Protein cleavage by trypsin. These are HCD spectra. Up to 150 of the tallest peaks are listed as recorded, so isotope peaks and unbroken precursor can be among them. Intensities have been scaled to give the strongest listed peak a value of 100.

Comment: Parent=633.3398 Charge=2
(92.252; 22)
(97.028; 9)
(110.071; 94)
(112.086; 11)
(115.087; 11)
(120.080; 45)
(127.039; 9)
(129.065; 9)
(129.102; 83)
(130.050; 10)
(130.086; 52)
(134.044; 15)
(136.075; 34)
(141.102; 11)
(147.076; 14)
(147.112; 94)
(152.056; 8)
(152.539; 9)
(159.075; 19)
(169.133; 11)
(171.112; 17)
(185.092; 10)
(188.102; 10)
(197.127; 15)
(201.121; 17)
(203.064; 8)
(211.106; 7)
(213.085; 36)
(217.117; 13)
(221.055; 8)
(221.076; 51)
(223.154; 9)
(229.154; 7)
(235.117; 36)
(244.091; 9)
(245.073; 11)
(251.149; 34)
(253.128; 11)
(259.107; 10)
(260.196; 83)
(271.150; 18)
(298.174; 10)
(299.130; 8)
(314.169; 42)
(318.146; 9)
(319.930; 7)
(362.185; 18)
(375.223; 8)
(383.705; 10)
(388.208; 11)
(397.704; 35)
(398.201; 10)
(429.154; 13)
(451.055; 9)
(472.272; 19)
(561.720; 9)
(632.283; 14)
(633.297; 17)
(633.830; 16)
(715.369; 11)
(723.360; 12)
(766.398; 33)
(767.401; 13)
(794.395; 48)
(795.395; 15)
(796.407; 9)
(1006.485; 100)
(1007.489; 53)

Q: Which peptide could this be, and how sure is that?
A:
#1 GGRPHAFAPDLK (secure)

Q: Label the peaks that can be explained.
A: y1 147.11, y2 260.20, y3 375.22, y4 472.27, b3 271.15, b7 723.36, b7++ 362.19, b8 794.40, b8++ 397.70, b10 1006.49, y1-H2O 129.10, y1-NH3 130.09, int PD-CO 185.09, int PD 213.09, int PH 235.12, H immonium 110.07, R-NH3 immonium 112.09, F immonium 120.08, b8 13C 795.40, b10 13C 1007.49

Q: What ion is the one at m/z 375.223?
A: The ion y3 accounts for m/z 375.223: the last 3 residues (DLK), charge 1+.

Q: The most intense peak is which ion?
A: m/z 1006.485 is identified as b10, representing the first 10 residues (GGRPHAFAPD), charge 1+.

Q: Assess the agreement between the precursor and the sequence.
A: The m/z should be 633.3411 in theory, so the error is -2.1 ppm.